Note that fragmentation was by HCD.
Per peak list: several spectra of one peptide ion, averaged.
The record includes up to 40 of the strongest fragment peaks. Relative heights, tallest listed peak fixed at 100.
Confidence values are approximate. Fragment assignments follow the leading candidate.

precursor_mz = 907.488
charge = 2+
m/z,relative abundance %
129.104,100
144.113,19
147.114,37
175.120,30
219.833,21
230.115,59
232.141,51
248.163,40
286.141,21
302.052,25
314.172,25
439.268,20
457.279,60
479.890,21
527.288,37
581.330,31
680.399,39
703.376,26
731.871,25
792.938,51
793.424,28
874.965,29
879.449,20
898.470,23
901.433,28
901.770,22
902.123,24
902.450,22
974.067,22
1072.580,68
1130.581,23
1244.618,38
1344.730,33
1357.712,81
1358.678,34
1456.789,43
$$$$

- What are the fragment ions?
  147.11 -> y1 | 248.16 -> y2 | 1130.58 -> y9 | 1244.62 -> y10 | 1357.71 -> y11 | 1456.79 -> y12 | 792.94 -> y13^2+ | 230.12 -> b2 | 457.28 -> b4 | 129.10 -> y1-18 | 439.27 -> b4-18

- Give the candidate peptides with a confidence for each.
  #1 TQKVLNEVTNYYLTK | 99%

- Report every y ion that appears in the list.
  y1, y2, y9, y10, y11, y12 and y13.

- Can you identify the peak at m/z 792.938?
  The ion y13^2+ accounts for m/z 792.938: the last 13 residues (KVLNEVTNYYLTK), charge 2+.

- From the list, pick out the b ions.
  b2 and b4.